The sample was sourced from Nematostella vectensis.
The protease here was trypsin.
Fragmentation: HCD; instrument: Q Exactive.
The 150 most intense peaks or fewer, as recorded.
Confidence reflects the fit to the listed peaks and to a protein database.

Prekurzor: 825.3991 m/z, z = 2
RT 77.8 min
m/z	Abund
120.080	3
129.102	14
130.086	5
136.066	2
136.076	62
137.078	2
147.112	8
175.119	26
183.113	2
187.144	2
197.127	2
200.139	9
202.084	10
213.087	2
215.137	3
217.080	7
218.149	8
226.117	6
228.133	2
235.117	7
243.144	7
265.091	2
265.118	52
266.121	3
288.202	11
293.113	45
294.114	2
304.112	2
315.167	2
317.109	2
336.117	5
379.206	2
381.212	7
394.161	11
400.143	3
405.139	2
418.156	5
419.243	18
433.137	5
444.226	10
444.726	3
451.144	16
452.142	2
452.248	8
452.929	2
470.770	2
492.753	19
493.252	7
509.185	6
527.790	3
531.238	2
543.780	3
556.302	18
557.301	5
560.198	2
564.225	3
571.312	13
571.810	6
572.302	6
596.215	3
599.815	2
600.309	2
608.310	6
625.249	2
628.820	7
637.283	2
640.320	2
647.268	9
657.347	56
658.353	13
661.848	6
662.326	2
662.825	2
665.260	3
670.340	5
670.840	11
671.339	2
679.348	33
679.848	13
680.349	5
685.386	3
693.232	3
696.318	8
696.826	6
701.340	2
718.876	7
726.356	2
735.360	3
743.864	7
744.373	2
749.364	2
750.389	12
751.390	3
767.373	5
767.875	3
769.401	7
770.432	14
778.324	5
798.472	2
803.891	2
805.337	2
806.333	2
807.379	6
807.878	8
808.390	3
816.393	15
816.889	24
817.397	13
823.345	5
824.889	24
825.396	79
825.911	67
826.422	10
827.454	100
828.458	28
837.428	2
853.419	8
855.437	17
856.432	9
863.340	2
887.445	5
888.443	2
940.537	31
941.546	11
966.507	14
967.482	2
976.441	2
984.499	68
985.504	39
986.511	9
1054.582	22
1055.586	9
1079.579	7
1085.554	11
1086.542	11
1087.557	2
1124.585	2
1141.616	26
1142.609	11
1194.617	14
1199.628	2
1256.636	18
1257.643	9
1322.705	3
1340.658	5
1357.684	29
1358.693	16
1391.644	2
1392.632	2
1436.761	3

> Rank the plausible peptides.
1. YETDSNLGITHMLR - very high

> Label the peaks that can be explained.
175.12 y1 | 288.20 y2 | 419.24 y3 | 556.30 y4 | 657.35 y5 | 770.43 y6 | 827.45 y7 | 940.54 y8 | 470.77 y8++ | 1054.58 y9 | 527.79 y9++ | 1141.62 y10 | 571.31 y10++ | 1256.64 y11 | 628.82 y11++ | 1357.68 y12 | 679.35 y12++ | 743.86 y13++ | 293.11 b2 | 394.16 b3 | 509.19 b4 | 596.22 b5 | 823.35 b7 | 640.32 y5-NH3 | 1124.59 y10-NH3 | 1340.66 y12-NH3 | 670.34 y12-H2O++ | 670.84 y12-NH3++ | 735.36 y13-NH3++ | 693.23 b6-NH3 | 805.34 b7-H2O | 863.34 b8-NH3 | 265.12 a2 | 816.39 precursor-H2O++ | 816.89 precursor-NH3++ | 825.40 precursor++ | 200.14 int. NL-CO | 217.08 int. TD | 228.13 int. NL | 304.11 int. TDS | 315.17 int. SNL | 317.11 int. DSN | 418.16 int. TDSN | 136.08 imm. Y | 137.08 imm. Y M+1 | 266.12 a2 M+1 | 294.11 b2 M+1 | 557.30 y4 M+1 | 571.81 y10++ M+1 | 658.35 y5 M+1 | 671.34 y12-NH3++ M+1 | 679.85 y12++ M+1 | 680.35 y12++ M+2 | 817.40 precursor-NH3++ M+1 | 828.46 y7 M+1 | 941.55 y8 M+1 | 1055.59 y9 M+1 | 1142.61 y10 M+1 | 1257.64 y11 M+1 | 1358.69 y12 M+1
Probable co-eluting peptide: ITNKDIIC(cam)QIAYAK, charge 2, m/z 825.95; its peaks: 147.11 y1 | 215.14 b2 | 218.15 y2 | 381.21 y3 | 452.25 y4 | 572.30 b5 | 685.39 b6 | 798.47 b7 | 853.42 y7 | 966.51 y8 | 1194.62 y10 | 1322.71 y11 | 1436.76 y12